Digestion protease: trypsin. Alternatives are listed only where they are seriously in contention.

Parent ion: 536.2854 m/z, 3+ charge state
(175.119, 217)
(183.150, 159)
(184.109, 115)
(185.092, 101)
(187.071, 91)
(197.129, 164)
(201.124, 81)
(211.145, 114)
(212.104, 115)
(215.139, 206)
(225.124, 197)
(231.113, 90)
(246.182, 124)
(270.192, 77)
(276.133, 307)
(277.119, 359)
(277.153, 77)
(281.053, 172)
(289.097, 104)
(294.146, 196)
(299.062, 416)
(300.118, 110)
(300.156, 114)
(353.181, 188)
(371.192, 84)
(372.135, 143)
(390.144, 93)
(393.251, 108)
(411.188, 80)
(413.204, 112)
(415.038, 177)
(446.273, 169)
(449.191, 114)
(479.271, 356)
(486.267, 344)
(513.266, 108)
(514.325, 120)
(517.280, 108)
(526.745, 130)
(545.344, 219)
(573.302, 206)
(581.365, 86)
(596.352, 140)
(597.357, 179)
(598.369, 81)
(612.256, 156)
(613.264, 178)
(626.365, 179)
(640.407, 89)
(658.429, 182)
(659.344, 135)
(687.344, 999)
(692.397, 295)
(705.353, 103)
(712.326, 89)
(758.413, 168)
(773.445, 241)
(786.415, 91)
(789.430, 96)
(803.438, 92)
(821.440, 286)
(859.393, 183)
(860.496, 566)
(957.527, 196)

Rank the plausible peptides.
RITDSNVEGELFVK (high, 99%)

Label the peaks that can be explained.
197.129 = y3(2+); 246.182 = y2; 270.192 = b2; 300.156 = int GEL; 393.251 = y3; 486.267 = b4; 573.302 = b5; 659.344 = a6; 687.344 = b6; 692.397 = y6; 758.413 = a7; 786.415 = b7; 803.438 = y7-H2O; 821.440 = y7
Probably mixed in: LPSDIVTAVR (2+), giving 175.119 = y1; 211.145 = b2; 413.204 = b4; 446.273 = y4; 545.344 = y5; 658.429 = y6